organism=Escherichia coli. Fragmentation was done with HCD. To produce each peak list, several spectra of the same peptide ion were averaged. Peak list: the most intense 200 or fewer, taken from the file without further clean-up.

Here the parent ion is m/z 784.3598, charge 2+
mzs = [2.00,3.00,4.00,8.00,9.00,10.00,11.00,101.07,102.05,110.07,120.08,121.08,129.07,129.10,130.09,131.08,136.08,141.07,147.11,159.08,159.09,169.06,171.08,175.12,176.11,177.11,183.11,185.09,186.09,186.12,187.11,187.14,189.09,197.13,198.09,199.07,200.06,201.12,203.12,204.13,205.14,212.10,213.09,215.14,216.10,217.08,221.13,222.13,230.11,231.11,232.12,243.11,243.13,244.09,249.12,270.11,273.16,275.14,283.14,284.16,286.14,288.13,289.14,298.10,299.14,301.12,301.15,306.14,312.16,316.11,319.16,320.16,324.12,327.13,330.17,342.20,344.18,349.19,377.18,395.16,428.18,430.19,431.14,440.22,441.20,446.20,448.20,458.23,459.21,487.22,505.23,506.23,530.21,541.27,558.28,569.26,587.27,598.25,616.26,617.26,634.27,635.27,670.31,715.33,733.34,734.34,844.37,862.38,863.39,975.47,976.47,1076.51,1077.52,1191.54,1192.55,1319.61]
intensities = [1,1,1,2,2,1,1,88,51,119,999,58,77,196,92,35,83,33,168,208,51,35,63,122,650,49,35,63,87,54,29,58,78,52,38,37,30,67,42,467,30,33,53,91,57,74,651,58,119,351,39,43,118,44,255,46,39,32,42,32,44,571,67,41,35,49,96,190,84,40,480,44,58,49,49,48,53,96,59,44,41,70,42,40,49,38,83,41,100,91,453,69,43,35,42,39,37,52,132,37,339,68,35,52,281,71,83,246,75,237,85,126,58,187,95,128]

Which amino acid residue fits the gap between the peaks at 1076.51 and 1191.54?
A residue mass of 115.03, that of asparagine (N) with deamidation, matches the observed gap of 115.03.

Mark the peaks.
147.11 y1 +K, 204.13 y2 +G, 319.16 y3 +N[+0.9840], 448.20 y4 +E, 505.23 y5 +G, 634.27 y6 +E, 733.34 y7 +V, 862.38 y8 +E, 975.47 y9 +L, 1076.51 y10 +T, 1191.54 y11 +N[+0.9840], 1319.61 y13 +GA, 249.12 b2 +FT, 306.14 b3 +G, 377.18 b4 +A, 129.10 y1-H2O, 130.09 y1-NH3, 186.12 y2-H2O, 187.11 y2-NH3, 301.15 y3-H2O, 430.19 y4-H2O, 487.22 y5-H2O, 616.26 y6-H2O, 715.33 y7-H2O, 844.37 y8-H2O, 587.27 y11-H2O^2, 231.11 b2-H2O, 288.13 b3-H2O, 221.13 a2, 349.19 a4, 101.07 int GA-CO, 129.07 int GA, 131.08 int TG-CO, 141.07 int TG-H2O, 159.08 int TG, 187.14 int TL-CO, 189.09 int N[+0.9840]T-CO, 197.13 int TL-H2O, 199.07 int N[+0.9840]T-H2O, 212.10 int TGA-H2O, 215.14 int TL, 217.08 int N[+0.9840]T, 230.11 int TGA, 243.13 int LE, 244.09 int GAN[+0.9840], 286.14 int VEG, 298.10 int EGE-H2O, 312.16 int N[+0.9840]TL-H2O, 316.11 int EGE, 330.17 int N[+0.9840]TL, 342.20 int LEV, 344.18 int TLE, 431.14 int EGEN[+0.9840], 459.21 int N[+0.9840]TLE, 102.05 immonium E, 120.08 immonium F, 121.08 immonium F+i, 205.14 y2+i, 222.13 a2+i, 232.12 b2-H2O+i, 289.14 b3-H2O+i, 320.16 y3+i, 506.23 y5+i, 617.26 y6-H2O+i, 635.27 y6+i, 734.34 y7+i, 863.39 y8+i, 976.47 y9+i, 1077.52 y10+i, 1192.55 y11+i

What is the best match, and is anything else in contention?
1. FTGAN[+0.9840]TLEVEGEN[+0.9840]GK - 0.99

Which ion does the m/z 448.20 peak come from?
Peak at m/z 448.20, assigned y4: the last 4 residues (ENGK), charge 1+.

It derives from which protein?
Dihydrolipoyl dehydrogenase (lpdA, P0A9P0), residues 119 to 133.

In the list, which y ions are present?
y1, y2, y3, y4, y5, y6, y7, y8, y9, y10, y11 and y13.

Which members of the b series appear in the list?
b2, b3 and b4.